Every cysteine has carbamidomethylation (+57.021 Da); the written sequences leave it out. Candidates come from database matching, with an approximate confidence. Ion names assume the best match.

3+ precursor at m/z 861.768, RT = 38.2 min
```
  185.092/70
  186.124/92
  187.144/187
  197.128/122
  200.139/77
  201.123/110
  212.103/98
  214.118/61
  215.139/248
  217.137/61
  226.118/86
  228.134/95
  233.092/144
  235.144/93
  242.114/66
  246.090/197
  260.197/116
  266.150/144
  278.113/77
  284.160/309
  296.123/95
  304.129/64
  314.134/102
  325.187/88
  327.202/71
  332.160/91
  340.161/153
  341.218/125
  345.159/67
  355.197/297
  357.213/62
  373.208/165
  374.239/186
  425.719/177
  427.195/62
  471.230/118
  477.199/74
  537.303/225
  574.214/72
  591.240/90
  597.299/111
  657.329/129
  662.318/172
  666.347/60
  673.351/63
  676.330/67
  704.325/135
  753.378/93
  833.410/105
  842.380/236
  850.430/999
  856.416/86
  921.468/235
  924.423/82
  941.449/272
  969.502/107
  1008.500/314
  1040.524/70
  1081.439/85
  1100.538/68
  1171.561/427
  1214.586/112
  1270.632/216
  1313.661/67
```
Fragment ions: internal PS = 185.092; internal NV-CO = 186.124; a2 = 187.144; b2-H2O = 197.128; internal NL-CO = 200.139; internal NV = 214.118; b2 = 215.139; internal APG = 226.118; internal NL = 228.134; internal MN = 246.090; y2 = 260.197; internal YN = 278.113; b3-H2O = 284.160; internal PSE-H2O = 296.123; internal PSE = 314.134; internal PGAN = 340.161; internal MNV = 345.159; b4-H2O = 355.197; y3-NH3 = 357.213; b4 = 373.208; y3 = 374.239; y7 2+ = 425.719; internal PGANS = 427.195; internal PSEY = 477.199; y4 = 537.303; internal PSEYN = 591.240; y5 = 666.347; internal PSEYNL = 704.325; y6 = 753.378; y7-NH3 = 833.410; y7 = 850.430; b10 = 856.416; y8 = 921.468; b11 = 969.502; y9 = 1008.500; b12 = 1100.538; y10 = 1171.561; b13 = 1214.586; y11 = 1270.632; b14 = 1313.661
Peptide call: ITSAPGANSGIMNVVYSAPSEYNLK
Conf.: high, 99%
Mods: none
Formula: C113H179N29O38S
Backbone bonds with an ion: 16 of 24
Order not shown by the fragments: I1-T2, S3-A4, P5-G10, L24-K25

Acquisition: The digest was prepared with trypsin. Fragment spectra were generated by HCD and measured on Q Exactive.